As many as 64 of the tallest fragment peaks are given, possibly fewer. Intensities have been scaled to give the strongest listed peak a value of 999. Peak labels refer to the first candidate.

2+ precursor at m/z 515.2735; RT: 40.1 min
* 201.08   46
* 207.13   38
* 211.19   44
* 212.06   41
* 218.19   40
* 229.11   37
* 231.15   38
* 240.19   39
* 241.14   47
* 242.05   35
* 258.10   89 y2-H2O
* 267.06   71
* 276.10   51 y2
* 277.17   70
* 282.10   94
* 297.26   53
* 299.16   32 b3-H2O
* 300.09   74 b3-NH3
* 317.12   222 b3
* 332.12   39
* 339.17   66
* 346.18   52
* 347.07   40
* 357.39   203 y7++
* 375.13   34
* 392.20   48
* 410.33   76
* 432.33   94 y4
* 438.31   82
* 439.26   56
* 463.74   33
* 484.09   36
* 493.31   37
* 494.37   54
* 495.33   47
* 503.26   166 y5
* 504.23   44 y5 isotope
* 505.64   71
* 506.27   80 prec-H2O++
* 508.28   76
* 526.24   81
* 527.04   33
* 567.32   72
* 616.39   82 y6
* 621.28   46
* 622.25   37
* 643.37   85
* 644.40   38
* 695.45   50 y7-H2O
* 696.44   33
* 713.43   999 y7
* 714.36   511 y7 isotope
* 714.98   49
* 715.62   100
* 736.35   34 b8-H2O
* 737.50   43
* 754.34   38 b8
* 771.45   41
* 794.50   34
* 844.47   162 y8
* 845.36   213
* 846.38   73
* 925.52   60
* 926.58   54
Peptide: NAMPLAGVEK [99%]
PTMs: none | Monoisotopic mass: 1028.5325 Da | Backbone bonds with an ion: 6 of 9 | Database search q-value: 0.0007 | Specificity: one end was not made by the enzyme | Order not fixed by the main ion series: N1-A2, G7-V8, E9-K10

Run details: The sample was obtained from Arabidopsis thaliana. The sample: genotype: DCS6 overexpression (YFP tag); treatment: immunoprecipitation bait DCS6 (YFP tag). The protease here was trypsin. Mass spectrometer Orbitrap Fusion, fragmentation HCD. MS2 resolution: low (0.5 m/z tolerance).